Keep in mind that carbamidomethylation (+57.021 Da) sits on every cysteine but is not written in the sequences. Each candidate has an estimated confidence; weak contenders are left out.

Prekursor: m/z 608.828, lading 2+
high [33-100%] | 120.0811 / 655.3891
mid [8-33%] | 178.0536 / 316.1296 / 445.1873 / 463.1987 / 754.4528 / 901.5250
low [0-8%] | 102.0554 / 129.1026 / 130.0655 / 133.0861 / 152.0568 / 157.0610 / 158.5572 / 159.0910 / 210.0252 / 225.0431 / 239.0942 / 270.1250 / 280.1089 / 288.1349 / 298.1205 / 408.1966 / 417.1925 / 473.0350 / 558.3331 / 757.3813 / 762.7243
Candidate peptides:
1) EWFVPGNRLV (90%)
Modified residues: none
Molecular formula: C58H85N15O14
Matched intensity: 81%
Organism: Escherichia coli
Measured neutral mass: 1215.641 Da
Residues whose order the peaks leave open: E1-W2, G6-V10
Marked peaks:
102.0554: a1+
120.0811: immonium F
159.0910: immonium W
288.1349: a2+
298.1205: b2-H2O+
316.1296: b2+
445.1873: b3-H2O+
463.1987: b3+
558.3331: y5+
655.3891: y6+
754.4528: y7+
901.5250: y8+

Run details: The sample analysed here came from Escherichia coli. The sample: strain: chi1488 (minicell-producing); material: minicells (cell poles); extract: anti-GFP pull-down of MS2-GFP-bound RNA, on-bead tryptic digest. Proteolysis: trypsin. Acquired on Q Exactive Plus. Processing: isotope clusters collapsed and converted to charge 1; other peaks left as measured.